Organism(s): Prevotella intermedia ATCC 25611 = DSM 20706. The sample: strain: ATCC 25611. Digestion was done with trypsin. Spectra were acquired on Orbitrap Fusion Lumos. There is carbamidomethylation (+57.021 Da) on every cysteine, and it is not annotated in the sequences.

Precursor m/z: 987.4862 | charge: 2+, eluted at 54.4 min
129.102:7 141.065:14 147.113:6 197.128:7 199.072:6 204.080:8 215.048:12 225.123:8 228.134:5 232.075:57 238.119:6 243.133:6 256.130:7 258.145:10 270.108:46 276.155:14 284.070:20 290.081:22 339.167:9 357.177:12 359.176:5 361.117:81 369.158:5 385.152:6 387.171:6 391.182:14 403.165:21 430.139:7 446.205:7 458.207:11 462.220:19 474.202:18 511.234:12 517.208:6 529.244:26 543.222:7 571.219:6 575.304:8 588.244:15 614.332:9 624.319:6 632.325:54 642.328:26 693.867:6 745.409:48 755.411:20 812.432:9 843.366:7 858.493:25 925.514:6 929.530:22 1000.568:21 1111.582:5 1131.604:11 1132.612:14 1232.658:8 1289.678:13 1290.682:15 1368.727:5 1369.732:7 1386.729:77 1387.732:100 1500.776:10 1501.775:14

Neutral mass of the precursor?
1972.958 Da, where the mass equals 2 times (m/z − 1.00728).

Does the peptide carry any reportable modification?
Negative.

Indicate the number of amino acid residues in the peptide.
Length: 19 residues.

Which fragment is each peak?
147.11  y1
276.16  y2
391.18  y3
462.22  y4
575.30  y5
632.33  y6
745.41  y7
858.49  y8
929.53  y9
1000.57  y10
1131.60  y11
1232.66  y12
1289.68  y13
1386.73  y14
693.87  y14²⁺
1500.78  y15
232.08  b2
361.12  b3
474.20  b4
588.24  b5
843.37  b8
129.10  y1-H2O
258.15  y2-H2O
1368.73  y14-H2O
571.22  b5-NH3
204.08  a2
446.21  a4
225.12  internal-EL-H2O
228.13  internal-LN
238.12  internal-PGT-H2O
243.13  internal-EL
256.13  internal-PGT
290.08  internal-CE
339.17  internal-ELN-H2O
357.18  internal-ELN
385.15  internal-CEL-H2O
387.17  internal-PGTM
403.17  internal-CEL
458.21  internal-PGTMA
517.21  internal-CELN
529.24  internal-PGTMAA
1132.61  y11 isotope
1290.68  y13 isotope
1369.73  y14-H2O isotope
1387.73  y14 isotope
1501.78  y15 isotope

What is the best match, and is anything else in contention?
#1 ACELNPGTMAAIIGLADEK: 99%